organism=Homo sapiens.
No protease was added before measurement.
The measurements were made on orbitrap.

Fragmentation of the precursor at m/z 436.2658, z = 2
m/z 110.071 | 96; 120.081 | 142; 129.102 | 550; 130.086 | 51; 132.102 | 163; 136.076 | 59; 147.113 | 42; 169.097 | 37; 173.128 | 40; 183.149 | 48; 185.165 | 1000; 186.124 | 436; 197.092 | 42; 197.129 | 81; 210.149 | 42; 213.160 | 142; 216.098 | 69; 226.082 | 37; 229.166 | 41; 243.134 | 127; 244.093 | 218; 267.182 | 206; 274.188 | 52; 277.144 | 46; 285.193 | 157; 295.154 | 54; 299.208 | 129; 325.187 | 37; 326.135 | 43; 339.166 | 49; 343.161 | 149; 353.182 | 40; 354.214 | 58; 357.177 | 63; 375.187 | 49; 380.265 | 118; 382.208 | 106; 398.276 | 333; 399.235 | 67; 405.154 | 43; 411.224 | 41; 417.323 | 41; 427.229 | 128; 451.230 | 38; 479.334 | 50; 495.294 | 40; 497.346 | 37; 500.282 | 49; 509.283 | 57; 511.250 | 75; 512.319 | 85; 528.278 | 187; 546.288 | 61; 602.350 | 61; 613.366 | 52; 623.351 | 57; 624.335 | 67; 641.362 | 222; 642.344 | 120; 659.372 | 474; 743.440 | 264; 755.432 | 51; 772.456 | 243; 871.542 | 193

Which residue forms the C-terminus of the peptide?
L/I (leucine or isoleucine).

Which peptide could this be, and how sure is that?
* VLGKVNEI: 99%

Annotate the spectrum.
132.102 y1, 375.187 y3, 602.350 y5, 659.372 y6, 772.456 y7, 213.160 b2, 398.276 b4, 497.346 b5, 243.134 y2-H2O, 357.177 y3-H2O, 641.362 y6-H2O, 642.344 y6-NH3, 755.432 y7-NH3, 380.265 b4-H2O, 479.334 b5-H2O, 185.165 a2, 186.124 internal-GK, 216.098 internal-NE-CO, 226.082 internal-NE-H2O, 244.093 internal-NE, 285.193 internal-GKV, 299.208 internal-LGK, 343.161 internal-VNE, 399.235 internal-GKVN

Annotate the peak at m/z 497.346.
m/z 497.346 is due to b5, that is, the first 5 residues (VLGKV), charge 1+.